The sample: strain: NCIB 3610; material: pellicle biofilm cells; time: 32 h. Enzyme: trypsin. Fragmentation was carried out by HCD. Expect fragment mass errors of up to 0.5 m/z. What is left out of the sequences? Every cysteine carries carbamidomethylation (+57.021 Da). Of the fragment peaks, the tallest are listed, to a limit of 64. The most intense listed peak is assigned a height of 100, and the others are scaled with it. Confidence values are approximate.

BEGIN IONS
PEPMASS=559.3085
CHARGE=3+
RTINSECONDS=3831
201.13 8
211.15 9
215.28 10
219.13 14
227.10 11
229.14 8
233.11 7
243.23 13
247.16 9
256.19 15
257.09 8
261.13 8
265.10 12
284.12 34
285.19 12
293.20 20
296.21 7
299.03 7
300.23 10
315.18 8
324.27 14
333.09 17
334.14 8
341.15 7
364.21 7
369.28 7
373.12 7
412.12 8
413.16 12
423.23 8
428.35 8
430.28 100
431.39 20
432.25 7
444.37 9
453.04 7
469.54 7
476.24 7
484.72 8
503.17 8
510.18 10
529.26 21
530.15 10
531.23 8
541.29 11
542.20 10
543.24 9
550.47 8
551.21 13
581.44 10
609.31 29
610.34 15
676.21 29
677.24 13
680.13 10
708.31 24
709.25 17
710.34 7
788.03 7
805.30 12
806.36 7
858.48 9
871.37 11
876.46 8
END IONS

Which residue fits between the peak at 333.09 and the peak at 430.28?
Spacing 97.19 -> proline (P), residue mass 97.05.

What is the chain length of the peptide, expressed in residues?
It contains 14 residues.

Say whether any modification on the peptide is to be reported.
Nope.

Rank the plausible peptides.
VPIIEGVYEFVPWK
Estimated confidence: confident

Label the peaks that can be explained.
430.28  y3
609.31  b6
676.21  y5
708.31  b7
529.26  y4
431.39  y3 iso1
333.09  y2
610.34  b6 iso1
677.24  y5 iso1
413.16  y3-NH3
265.10  y4^2
805.30  y6
871.37  b8
530.15  y4 iso1
423.23  b4
315.18  y2-H2O
484.72  y7^2
412.12  y3-H2O
806.36  y6 iso1

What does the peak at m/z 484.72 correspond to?
Assignment for m/z 484.72: y7^2, i.e. the last 7 residues (YEFVPWK), charge 2+.

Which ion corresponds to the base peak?
Assignment for m/z 430.28: y3, i.e. the last 3 residues (PWK), charge 1+.

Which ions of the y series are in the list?
y2, y3, y4, y5, y6 and y7.

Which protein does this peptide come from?
SPbeta prophage-derived uncharacterized protein YopA (yopA, O31937), residues 421 to 434.